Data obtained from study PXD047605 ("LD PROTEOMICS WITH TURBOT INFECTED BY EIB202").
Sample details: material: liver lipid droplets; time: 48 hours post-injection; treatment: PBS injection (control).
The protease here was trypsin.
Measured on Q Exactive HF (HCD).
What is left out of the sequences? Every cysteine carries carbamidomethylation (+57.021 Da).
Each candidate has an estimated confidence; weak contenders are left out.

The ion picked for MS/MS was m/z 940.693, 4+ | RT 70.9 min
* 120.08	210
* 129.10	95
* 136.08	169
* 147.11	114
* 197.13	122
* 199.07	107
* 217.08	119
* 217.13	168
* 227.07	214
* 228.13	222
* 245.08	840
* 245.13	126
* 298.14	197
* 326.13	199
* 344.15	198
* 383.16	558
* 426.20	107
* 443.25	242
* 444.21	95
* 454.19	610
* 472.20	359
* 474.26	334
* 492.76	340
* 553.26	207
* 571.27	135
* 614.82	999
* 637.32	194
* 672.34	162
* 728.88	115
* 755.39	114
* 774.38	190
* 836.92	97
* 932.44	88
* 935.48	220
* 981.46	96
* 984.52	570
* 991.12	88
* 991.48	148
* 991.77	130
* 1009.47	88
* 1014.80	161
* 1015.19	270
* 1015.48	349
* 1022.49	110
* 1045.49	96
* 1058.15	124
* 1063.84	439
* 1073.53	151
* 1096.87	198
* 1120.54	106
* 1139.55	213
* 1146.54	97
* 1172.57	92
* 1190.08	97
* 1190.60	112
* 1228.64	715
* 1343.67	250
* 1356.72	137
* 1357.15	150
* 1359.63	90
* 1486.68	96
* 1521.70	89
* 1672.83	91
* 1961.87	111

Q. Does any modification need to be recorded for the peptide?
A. The answer is no.

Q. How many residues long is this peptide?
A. The peptide has 33 residues.

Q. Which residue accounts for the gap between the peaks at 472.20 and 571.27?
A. A residue mass of 99.07, that of valine (V), matches the observed gap of 99.07.

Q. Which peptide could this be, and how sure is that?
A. {"EDVGAVFACVSTHELTNQETDLDPFPIHYPTEK": "secure, 99%"}

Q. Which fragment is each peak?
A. 120.08 (Imm-F), 129.10 (y1-H2O), 136.08 (Imm-Y), 147.11 (y1), 217.08 (a2), 227.07 (b2-H2O), 228.13 (internal VGA), 245.08 (b2), 326.13 (b3-H2O), 344.15 (b3), 383.16 (b4-H2O), 444.21 (a5), 454.19 (b5-H2O), 472.20 (b5), 474.26 (y4), 492.76 (y8++), 553.26 (b6-H2O), 571.27 (b6), 614.82 (y10++), 637.32 (y5), 672.34 (y11++), 728.88 (y12++), 755.39 (internal PFPIHY), 774.38 (y6), 836.92 (y14++), 984.52 (y8), 991.12 (y25+++), 1014.80 (y26+++), 1022.49 (y17++), 1063.84 (y27+++), 1096.87 (y28+++), 1120.54 (y29+++), 1139.55 (y30+++), 1172.57 (y31+++), 1228.64 (y10), 1343.67 (y11), 1521.70 (y26++), 1672.83 (y14)